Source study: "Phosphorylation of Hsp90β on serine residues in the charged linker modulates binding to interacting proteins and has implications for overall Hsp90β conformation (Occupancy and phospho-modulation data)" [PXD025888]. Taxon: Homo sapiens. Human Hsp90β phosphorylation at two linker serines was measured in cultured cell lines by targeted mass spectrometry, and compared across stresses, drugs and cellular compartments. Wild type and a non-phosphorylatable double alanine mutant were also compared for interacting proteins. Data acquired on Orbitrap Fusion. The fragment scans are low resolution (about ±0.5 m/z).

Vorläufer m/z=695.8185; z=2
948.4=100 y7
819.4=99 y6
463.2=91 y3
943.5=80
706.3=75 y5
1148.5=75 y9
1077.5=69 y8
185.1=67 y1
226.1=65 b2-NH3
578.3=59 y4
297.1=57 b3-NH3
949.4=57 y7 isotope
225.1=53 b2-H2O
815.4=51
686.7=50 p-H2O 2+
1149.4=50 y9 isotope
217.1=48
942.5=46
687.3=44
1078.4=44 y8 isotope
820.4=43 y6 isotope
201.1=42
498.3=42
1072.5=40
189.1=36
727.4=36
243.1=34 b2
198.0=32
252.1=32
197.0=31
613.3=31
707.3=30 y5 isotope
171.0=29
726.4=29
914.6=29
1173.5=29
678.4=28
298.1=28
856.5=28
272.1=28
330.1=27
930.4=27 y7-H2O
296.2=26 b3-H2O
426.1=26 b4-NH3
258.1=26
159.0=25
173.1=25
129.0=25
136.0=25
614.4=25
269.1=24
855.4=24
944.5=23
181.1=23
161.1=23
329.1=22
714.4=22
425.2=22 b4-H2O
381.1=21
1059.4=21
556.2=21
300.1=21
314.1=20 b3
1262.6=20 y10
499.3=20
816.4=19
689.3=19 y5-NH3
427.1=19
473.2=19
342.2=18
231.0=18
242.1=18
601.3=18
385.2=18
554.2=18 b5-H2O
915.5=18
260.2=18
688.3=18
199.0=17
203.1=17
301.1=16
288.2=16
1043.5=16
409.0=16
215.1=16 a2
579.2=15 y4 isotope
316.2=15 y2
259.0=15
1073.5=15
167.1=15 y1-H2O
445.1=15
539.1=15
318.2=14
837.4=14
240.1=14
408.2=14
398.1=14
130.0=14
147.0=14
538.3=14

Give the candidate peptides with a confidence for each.
QNAEELQDFMR(+10), 99%

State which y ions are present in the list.
y1, y2, y3, y4, y5, y6, y7, y8, y9 and y10.

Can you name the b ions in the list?
b2 and b3.